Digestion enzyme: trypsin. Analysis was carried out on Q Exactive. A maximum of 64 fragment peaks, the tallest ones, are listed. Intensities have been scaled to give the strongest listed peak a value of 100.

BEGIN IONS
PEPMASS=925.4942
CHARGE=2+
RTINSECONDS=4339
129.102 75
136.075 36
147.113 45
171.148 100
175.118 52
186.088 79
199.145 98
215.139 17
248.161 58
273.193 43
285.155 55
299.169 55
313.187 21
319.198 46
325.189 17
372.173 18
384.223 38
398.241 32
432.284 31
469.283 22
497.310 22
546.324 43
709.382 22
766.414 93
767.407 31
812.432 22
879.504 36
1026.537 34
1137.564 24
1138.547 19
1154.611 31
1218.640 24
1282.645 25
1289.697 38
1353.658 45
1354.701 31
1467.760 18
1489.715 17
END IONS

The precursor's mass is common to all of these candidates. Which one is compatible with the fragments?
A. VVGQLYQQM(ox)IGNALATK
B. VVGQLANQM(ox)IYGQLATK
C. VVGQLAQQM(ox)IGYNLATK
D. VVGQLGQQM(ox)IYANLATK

The answer is C, VVGQLAQQM(ox)IGYNLATK.

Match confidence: 99%
Ions assigned:
171.148,a2
199.145,b2
766.414,y7
186.088,int. GQ
129.102,y1-H2O
248.161,y2
285.155,int. VGQ
319.198,y3
147.113,y1
1353.658,y12
546.324,y5
384.223,b4
136.075,imm Y
879.504,y8
1026.537,y9
398.241,int. VGQL
432.284,y4
1282.645,y11
1137.564,y10-NH3
709.382,y6
497.310,b5
313.187,int. QLA